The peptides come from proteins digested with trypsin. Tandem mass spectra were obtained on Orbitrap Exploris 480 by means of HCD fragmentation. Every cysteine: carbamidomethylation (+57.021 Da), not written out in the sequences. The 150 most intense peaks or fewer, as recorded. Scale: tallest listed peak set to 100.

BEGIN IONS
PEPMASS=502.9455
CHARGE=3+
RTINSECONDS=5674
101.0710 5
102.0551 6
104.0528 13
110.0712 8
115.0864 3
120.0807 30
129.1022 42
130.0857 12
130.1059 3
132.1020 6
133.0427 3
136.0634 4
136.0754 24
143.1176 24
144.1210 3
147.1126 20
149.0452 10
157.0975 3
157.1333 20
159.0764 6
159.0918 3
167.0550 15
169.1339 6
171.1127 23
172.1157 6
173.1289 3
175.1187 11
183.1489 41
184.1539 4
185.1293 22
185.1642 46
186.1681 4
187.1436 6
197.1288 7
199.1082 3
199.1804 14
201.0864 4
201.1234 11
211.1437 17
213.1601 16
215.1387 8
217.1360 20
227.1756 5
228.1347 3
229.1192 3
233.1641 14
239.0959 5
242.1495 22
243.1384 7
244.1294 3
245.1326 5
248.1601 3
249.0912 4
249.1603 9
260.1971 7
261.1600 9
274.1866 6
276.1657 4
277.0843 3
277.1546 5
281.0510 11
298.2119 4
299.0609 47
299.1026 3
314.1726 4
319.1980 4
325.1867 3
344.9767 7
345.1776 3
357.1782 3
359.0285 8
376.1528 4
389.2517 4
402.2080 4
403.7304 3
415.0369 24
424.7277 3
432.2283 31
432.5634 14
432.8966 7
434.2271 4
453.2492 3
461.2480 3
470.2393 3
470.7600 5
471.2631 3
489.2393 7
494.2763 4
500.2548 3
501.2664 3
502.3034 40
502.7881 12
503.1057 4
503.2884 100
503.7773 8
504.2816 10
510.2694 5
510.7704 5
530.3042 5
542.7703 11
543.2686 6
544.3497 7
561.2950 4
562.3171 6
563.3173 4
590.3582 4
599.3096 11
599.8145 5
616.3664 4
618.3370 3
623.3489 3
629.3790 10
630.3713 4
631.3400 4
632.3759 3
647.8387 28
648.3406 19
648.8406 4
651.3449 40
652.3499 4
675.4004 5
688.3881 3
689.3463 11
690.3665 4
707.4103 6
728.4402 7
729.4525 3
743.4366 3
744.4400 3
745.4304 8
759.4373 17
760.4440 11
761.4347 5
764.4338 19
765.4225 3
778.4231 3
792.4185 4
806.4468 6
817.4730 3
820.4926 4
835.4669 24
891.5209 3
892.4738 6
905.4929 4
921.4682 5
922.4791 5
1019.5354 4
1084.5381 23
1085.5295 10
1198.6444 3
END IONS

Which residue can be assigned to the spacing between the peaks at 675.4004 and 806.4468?
Gap of 131.0464 observed, consistent with residue mass 131.0405 for methionine (M).

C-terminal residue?
That is lysine (K).

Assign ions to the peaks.
y1 +K	147.11
y2 +T	248.16
y3 +A	319.20
y4 +D	434.23
y5 +K	562.32
y6 +I	675.40
y7 +M	806.45
y7^2	403.73
y8 +D	921.47
y8^2	461.25
y9 +Y	1084.54
y9^2	542.77
y10^2 +I	599.31
y11^2 +P	647.84
y11^3	432.23
b2 +VL	213.16
y1-H2O	129.10
y1-NH3	130.09
a2	185.16
immonium M	104.05
immonium Y	136.08
y1-H2O iso1	130.11
a2 iso1	186.17
y11^3 iso1	432.56
y11^3 iso2	432.90
y9^2 iso1	543.27
y5 iso1	563.32
y10^2 iso1	599.81
y11^2 iso1	648.34
y11^2 iso2	648.84
y8 iso1	922.48

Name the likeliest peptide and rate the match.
{"VLPIYDMIKDATK": "high"}